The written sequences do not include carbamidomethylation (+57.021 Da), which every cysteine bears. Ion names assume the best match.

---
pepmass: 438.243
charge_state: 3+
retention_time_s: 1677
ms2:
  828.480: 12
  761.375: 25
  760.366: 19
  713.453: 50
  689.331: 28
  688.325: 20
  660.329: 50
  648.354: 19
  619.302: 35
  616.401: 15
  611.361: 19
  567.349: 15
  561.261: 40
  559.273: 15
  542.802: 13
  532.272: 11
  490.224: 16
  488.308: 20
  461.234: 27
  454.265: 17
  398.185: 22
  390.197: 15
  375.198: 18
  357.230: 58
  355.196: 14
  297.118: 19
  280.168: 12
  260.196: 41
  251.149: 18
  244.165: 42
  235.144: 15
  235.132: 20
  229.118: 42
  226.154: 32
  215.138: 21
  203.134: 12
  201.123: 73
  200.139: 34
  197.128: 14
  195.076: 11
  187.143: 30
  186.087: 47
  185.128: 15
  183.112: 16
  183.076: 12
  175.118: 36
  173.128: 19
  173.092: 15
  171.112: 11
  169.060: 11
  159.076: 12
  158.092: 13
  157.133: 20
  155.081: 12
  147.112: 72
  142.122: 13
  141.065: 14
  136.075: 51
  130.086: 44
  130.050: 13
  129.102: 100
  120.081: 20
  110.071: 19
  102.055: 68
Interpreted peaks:
- y1-18, 129.102
- a2, 201.123
- y1, 147.112
- imm. E, 102.055
- y6^2, 357.230
- y6, 713.453
- y1-17, 130.086
- b2, 229.118
- y2, 260.196
- y4, 488.308
- int(PKVE), 454.265
- int(PKVEL), 567.349
- y5, 616.401
- y10^2, 542.802
- y7, 828.480
Top hit: VEANADPKVELK
ID confidence: 0.99
Elemental formula: C57H97N15O20
Calculated monoisotopic mass: 1311.7034 Da
Share of listed intensity explained: 38%
Backbone bonds with an ion: 7 of 11
Taxon: Sparus aurata
Stretches of unproven order: V1-E2, A3-A5, V9-E10

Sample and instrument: The biological material was derived from Sparus aurata. Conditions of this sample: material: skin mucus; treatment: hypoxia. Enzyme: trypsin. Spectrometer: Q Exactive.